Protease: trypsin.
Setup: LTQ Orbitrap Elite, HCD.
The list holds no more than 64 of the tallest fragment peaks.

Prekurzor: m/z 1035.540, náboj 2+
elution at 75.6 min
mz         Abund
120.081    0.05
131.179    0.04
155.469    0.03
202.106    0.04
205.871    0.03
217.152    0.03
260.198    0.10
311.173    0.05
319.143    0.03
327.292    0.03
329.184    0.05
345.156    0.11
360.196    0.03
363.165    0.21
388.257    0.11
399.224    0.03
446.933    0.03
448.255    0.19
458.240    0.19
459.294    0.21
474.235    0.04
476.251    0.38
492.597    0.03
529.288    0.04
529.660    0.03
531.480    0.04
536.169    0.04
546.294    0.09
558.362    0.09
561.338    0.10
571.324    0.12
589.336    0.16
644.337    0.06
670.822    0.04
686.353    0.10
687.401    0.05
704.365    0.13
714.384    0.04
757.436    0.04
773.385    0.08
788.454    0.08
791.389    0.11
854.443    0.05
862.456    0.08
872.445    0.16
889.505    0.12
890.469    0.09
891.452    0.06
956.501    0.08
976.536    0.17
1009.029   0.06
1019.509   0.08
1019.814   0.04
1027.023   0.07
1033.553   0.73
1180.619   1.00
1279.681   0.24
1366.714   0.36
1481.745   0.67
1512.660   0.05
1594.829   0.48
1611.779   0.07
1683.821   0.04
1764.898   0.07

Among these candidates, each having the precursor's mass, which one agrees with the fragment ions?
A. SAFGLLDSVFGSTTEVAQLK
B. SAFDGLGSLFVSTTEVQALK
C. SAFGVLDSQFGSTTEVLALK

Which one? A, SAFGLLDSVFGSTTEVAQLK. Matched b and y ions per candidate: 22 for A, 9 for B and 3 for C.

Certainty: 0.99
Marked peaks:
* 260.198 = y2
* 388.257 = y3
* 459.294 = y4
* 558.362 = y5
* 687.401 = y6
* 788.454 = y7
* 889.505 = y8
* 976.536 = y9
* 1033.553 = y10
* 1180.619 = y11
* 1279.681 = y12
* 1366.714 = y13
* 1481.745 = y14
* 1594.829 = y15
* 956.501 = y18^2
* 363.165 = b4
* 476.251 = b5
* 589.336 = b6
* 704.365 = b7
* 791.389 = b8
* 890.469 = b9
* 1611.779 = b16
* 345.156 = b4-H2O
* 458.240 = b5-H2O
* 571.324 = b6-H2O
* 686.353 = b7-H2O
* 773.385 = b8-H2O
* 872.445 = b9-H2O
* 1019.509 = b10-H2O
* 448.255 = a5
* 561.338 = a6
* 1027.023 = prec-NH3^2
* 399.224 = GLLD internal
* 120.081 = F immonium